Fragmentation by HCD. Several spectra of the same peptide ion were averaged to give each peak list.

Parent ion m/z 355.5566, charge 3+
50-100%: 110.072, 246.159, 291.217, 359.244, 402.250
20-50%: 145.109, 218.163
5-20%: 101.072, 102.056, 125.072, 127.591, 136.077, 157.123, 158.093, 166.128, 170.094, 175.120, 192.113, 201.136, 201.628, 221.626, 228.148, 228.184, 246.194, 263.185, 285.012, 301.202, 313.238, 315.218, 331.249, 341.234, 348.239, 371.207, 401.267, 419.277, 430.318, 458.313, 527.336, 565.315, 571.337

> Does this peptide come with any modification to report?
Yes, this peptide carries an iTRAQ 4-plex tag on the N-terminus and an iTRAQ 4-plex tag on K7.

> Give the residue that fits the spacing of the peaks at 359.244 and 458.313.
Gap 99.069: valine (V), residue mass 99.068.

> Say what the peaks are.
Q immonium 101.072
whole tag 145.109
y2-NH3^2 201.628
a1 218.163
b1 246.159
y1 291.217
a2 331.249
b2-H2O 341.234
b2 359.244
y2-H2O 401.267
y2-NH3 402.250
y2 419.277
a3 430.318
b3 458.313
b4-H2O 527.336

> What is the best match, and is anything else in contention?
[iTRAQ4plex]-TIVSTQK[iTRAQ4plex]
Match confidence: 99%
Also possible: nothing close

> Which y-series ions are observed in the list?
y1 and y2.